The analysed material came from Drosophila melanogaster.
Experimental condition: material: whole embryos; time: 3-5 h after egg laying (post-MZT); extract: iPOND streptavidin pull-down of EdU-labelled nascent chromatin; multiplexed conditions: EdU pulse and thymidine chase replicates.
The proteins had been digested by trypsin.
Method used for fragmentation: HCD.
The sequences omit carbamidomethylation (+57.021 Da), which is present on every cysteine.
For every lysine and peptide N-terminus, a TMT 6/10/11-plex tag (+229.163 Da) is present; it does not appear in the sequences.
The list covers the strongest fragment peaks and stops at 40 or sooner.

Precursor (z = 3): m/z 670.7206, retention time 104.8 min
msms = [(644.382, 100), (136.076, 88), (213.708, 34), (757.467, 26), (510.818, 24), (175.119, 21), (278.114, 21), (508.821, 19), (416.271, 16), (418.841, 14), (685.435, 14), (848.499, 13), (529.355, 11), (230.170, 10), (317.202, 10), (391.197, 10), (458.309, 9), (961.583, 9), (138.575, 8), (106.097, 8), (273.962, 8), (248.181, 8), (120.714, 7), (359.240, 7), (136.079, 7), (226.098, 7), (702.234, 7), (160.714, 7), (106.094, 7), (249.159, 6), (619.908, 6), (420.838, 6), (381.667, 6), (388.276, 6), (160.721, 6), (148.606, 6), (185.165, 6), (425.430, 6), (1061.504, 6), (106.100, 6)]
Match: SVLDLYELYNLVIAR
Conf.: 99%
Molecular formula: C91[13C]4H153N20[15N]O26
Monoisotopic mass: 2009.1400 Da
Precursor error: -0.0 ppm
Matched intensity: 62%
Protein: Protein dead ringer (retn, Q24573)
Protein positions: 323-337
Organism: Drosophila melanogaster
Observed mass: 2009.140 Da
Residues whose order the peaks leave open: Y6-E7, N10-L11, I13-A14
Peak annotations: b4 = 644.382, imm(Y) = 136.076, b5 = 757.467, y1 = 175.119, int. YN = 278.114, b2 = 416.271, y6 = 685.435, y7 = 848.499, b3 = 529.355, intact tag = 230.170, b1 = 317.202, int. LYN = 391.197, y4 = 458.309, y8 = 961.583, y3 = 359.240, a2 = 388.276